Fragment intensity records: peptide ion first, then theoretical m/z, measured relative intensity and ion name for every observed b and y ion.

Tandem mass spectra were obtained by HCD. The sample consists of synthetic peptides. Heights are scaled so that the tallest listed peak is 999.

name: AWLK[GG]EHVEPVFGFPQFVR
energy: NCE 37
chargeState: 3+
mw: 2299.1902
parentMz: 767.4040
Mz: [175.119,258.124,274.187,323.687,371.208,397.221,421.256,425.732,440.227,549.314,554.283,602.809,646.367,742.388,779.912,793.436,850.457,879.447,965.502,978.516,997.525,1022.044,1096.594,1107.558,1193.647,1303.679,1322.689,1421.758,1558.817,1687.859]
rel_int: [220,619,60,150,40,20,140,20,20,150,10,20,999,20,20,160,839,90,30,90,749,40,120,160,529,30,180,90,30,20]
annotation: ["y(1)","b(2)","y(2)","y(5)^2+","b(3)","y(6)^2+","y(3)","y(7)^2+","b(6)^2+","y(4)","b(8)^2+","b(9)^2+","y(5)","b(5)","y(13)^2+","y(6)","y(7)","b(6)","y(15)^2+","b(7)","y(8)","y(16)^2+","y(9)","b(8)","y(10)","b(10)","y(11)","y(12)","y(13)","y(14)"]

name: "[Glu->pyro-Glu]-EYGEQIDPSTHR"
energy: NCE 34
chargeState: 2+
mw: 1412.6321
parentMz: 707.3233
Mz: [175.119,275.103,312.178,332.124,413.226,461.167,477.244,500.258,589.225,597.310,702.309,712.337,825.421,953.480]
rel_int: [90,70,50,30,30,120,10,30,50,999,10,240,110,60]
annotation: ["y(1)","b(2)","y(2)","b(3)","y(3)","b(4)","y(8)^2+","y(4)","b(5)","y(5)","b(6)","y(6)","y(7)","y(8)"]

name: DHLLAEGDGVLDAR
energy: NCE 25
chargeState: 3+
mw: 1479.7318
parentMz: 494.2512
Mz: [175.119,237.637,246.156,253.093,287.171,361.183,366.177,426.198,454.709,474.267,479.261,550.298,573.336,630.357,679.341,736.362,745.384,802.405,851.389,908.411,1007.479]
rel_int: [50,110,400,30,20,250,130,40,30,999,140,200,60,120,200,50,40,60,50,440,90]
annotation: ["y(1)","y(4)^2+","y(2)","b(2)","y(5)^2+","y(3)","b(3)","b(8)^2+","b(9)^2+","y(4)","b(4)","b(5)","y(5)","y(6)","b(6)","b(7)","y(7)","y(8)","b(8)","b(9)","b(10)"]

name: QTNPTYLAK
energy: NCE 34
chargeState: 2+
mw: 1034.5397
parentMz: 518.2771
Mz: [147.113,218.150,230.114,331.234,344.156,346.703,403.724,494.297,595.345,692.398,705.320,806.441,818.404,889.441,907.488]
rel_int: [460,509,160,270,160,360,10,290,280,999,10,340,30,30,120]
annotation: ["y(1)","y(2)","b(2)","y(3)","b(3)","y(6)^2+","y(7)^2+","y(4)","y(5)","y(6)","b(6)","y(7)","b(7)","b(8)","y(8)"]

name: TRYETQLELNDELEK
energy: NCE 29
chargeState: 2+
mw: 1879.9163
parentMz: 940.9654
Mz: [147.113,276.155,389.239,511.251,518.282,550.262,567.793,633.309,651.310,682.328,746.849,747.352,779.368,803.391,860.436,867.913,892.452,989.479,1021.495,1134.579,1248.622,1331.669,1363.649,1492.691,1605.776,1623.775,1734.818]
rel_int: [649,759,500,110,609,280,100,240,150,200,210,529,320,60,340,80,549,280,999,519,270,190,829,709,320,70,509]
annotation: ["y(1)","y(2)","y(3)","b(8)^2+","y(4)","b(4)","b(9)^2+","y(5)","b(5)","b(11)^2+","b(12)^2+","y(6)","b(6)","b(13)^2+","y(7)","b(14)^2+","b(7)","y(8)","b(8)","b(9)","b(10)","y(11)","b(11)","b(12)","b(13)","y(13)","b(14)"]

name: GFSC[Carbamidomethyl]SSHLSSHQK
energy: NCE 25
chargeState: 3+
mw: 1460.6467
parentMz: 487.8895
Mz: [147.113,205.097,275.171,292.129,462.238,505.754,585.770,629.286,699.378]
rel_int: [10,110,10,20,10,70,150,999,20]
annotation: ["y(1)","b(2)","y(2)","b(3)","y(8)^2+","y(9)^2+","y(10)^2+","y(11)^2+","y(6)"]

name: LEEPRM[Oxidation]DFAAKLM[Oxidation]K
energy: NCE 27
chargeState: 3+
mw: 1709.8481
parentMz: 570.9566
Mz: [147.113,243.134,294.148,303.686,339.204,372.177,407.232,412.739,444.200,517.734,535.327,553.253,606.364,621.820,652.819,670.347,677.401,709.361,734.868,782.879,799.389,824.470,887.393,1034.461,1176.535]
rel_int: [40,779,60,40,60,140,70,230,60,90,60,60,180,20,20,959,160,10,999,40,599,30,100,20,10]
annotation: ["y(1)","b(2)","y(2)","y(5)^2+","y(6)^2+","b(3)","y(3)","y(7)^2+","b(7)^2+","b(8)^2+","y(4)","b(9)^2+","y(5)","y(10)^2+","b(11)^2+","y(11)^2+","y(6)","b(12)^2+","y(12)^2+","b(13)^2+","y(13)^2+","y(7)","b(7)","b(8)","b(10)"]

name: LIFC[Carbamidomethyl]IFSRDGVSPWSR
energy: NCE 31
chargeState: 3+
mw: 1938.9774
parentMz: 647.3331
Mz: [175.119,227.175,262.151,273.145,374.244,530.270,534.274,545.283,573.786,632.315,647.320,703.862,731.383,783.878,788.405,857.412,903.432,913.954,1209.609]
rel_int: [40,170,20,20,10,10,20,60,50,80,290,250,20,310,60,999,20,90,10]
annotation: ["y(1)","b(2)","y(2)","y(4)^2+","b(3)","y(9)^2+","b(4)","y(4)","y(10)^2+","y(5)","y(11)^2+","y(12)^2+","y(6)","y(13)^2+","y(7)","y(14)^2+","y(8)","y(15)^2+","b(10)"]